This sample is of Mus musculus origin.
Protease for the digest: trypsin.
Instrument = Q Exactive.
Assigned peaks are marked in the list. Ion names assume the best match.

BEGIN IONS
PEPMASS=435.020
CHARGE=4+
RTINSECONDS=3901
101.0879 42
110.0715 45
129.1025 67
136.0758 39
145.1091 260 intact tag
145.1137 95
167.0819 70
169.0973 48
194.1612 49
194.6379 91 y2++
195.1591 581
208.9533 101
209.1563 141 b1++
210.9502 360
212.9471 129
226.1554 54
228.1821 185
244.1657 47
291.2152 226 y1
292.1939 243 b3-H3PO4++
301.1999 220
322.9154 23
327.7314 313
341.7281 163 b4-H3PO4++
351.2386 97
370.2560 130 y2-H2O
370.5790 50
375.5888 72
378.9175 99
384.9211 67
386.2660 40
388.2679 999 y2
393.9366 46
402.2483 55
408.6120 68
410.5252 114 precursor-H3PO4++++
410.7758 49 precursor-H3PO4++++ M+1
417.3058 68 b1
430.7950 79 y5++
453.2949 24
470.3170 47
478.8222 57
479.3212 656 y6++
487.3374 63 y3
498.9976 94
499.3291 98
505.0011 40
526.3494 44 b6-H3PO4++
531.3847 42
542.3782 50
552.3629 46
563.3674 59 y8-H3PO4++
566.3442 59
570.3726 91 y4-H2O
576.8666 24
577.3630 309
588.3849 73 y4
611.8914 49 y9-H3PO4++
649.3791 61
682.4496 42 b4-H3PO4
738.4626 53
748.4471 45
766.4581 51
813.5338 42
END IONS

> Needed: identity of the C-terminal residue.
K = lysine.

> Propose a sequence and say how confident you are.
(itraq4)-K(itraq4)PS(ph)VPK(itraq4)TVPK(itraq4), probability 99%

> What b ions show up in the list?
b1.

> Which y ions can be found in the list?
y1, y2, y3, y4, y5 and y6.

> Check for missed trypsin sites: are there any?
The missed-cleavage count is 1, with no cut after K6.

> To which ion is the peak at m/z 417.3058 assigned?
Peak at m/z 417.3058, assigned b1: the first residue (K), charge 1+.